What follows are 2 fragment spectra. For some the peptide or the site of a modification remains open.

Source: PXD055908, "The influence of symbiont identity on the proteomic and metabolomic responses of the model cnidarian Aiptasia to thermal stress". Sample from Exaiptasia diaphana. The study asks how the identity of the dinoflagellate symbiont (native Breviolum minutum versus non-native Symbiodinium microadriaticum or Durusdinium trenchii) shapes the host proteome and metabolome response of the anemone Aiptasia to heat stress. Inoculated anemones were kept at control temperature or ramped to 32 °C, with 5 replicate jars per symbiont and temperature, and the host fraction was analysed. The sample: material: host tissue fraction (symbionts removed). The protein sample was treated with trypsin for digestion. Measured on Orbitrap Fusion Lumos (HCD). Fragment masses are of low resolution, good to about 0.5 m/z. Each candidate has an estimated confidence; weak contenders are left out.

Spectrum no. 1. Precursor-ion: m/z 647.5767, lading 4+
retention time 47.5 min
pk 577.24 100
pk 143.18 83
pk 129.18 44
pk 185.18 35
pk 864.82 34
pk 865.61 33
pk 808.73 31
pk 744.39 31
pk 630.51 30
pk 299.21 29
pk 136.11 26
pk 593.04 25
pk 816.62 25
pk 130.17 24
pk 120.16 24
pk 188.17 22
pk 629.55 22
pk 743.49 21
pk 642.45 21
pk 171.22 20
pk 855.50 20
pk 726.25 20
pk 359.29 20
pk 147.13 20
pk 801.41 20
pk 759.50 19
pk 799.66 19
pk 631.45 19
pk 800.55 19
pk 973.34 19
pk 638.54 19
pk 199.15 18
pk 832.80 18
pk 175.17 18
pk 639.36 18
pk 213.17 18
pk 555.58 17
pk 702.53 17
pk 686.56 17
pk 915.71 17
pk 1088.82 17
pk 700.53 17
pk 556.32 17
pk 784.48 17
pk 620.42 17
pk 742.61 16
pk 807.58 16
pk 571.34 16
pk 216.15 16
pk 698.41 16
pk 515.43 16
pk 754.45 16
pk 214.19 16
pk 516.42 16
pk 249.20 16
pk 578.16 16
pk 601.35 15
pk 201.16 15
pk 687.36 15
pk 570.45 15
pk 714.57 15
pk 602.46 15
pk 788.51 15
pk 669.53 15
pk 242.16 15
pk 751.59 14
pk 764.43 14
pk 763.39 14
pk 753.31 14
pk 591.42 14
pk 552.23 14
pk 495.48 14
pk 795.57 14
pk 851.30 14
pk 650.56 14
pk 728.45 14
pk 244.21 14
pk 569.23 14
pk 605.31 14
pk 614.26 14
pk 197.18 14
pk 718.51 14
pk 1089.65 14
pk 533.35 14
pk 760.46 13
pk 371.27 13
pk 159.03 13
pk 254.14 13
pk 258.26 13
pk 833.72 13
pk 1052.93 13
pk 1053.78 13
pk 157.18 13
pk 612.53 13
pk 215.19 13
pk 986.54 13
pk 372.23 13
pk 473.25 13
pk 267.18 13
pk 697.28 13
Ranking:
  [Carbamidomethyl]-LQIAC[Carbamidomethyl]DESWKDPTNLQDKLQK (confidence 0.80)
Fragment matches:
129.18  y1-H2O
143.18  a1
147.13  y1
159.03  W immonium
171.22  b1
299.21  b2
593.04  y10 2+
650.56  y11 2+
702.53  b11 2+ or y17 3+
714.57  y12 2+
759.50  y6
801.41  b13 2+
807.58  y13 2+
851.30  y14 2+
915.71  y15 2+
973.34  y16 2+
986.54  y8
1088.82  y18 2+

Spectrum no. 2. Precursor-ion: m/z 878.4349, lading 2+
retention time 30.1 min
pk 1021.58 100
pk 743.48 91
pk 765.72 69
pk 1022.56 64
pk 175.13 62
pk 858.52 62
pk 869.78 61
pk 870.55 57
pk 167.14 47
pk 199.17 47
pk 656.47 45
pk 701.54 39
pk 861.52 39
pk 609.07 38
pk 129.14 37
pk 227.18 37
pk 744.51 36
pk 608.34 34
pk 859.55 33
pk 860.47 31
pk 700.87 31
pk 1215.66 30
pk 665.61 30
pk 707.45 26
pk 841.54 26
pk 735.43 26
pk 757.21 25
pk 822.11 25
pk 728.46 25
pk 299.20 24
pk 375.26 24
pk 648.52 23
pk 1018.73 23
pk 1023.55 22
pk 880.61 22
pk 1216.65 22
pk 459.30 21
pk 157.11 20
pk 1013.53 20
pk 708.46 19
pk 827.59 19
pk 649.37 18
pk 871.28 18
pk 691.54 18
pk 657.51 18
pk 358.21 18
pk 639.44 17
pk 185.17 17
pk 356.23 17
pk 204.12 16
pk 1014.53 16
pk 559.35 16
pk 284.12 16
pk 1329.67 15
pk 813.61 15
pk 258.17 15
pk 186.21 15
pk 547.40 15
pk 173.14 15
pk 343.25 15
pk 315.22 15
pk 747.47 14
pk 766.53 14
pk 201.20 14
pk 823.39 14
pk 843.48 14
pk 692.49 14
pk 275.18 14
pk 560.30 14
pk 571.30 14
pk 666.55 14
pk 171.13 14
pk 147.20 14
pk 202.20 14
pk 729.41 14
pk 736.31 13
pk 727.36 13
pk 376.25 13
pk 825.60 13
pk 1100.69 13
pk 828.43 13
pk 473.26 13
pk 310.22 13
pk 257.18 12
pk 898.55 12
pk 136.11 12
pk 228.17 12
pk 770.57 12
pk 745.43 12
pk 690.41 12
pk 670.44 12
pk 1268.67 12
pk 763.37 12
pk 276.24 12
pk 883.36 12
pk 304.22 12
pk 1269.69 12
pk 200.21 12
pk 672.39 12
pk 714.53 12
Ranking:
  LIEANH[Carbamidomethyl]YDSPAIAER (confidence 0.90)
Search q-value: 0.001
Protein match: Spectrin alpha chain (A0A913XIN2)
Fragment matches:
136.11  Y immonium
175.13  y1
199.17  a2
227.18  b2
304.22  y2
356.23  b3
358.21  y3-NH3
375.26  y3
559.35  y5
608.34  y10 2+
639.44  y6-NH3
656.47  y6
657.51  y6 isotope
665.61  y11 2+
700.87  y12 2+
707.45  a6
735.43  b6
736.31  b6 isotope
743.48  y7
744.51  y7 isotope
765.72  y13 2+
822.11  y14 2+
858.52  y8
859.55  y8 isotope
869.78  precursor-H2O 2+
898.55  b7
1013.53  b8
1014.53  b8 isotope
1021.58  y9
1022.56  y9 isotope
1100.69  b9
1215.66  y10
1216.65  y10 isotope
1268.67  b11
1269.69  b11 isotope
1329.67  y11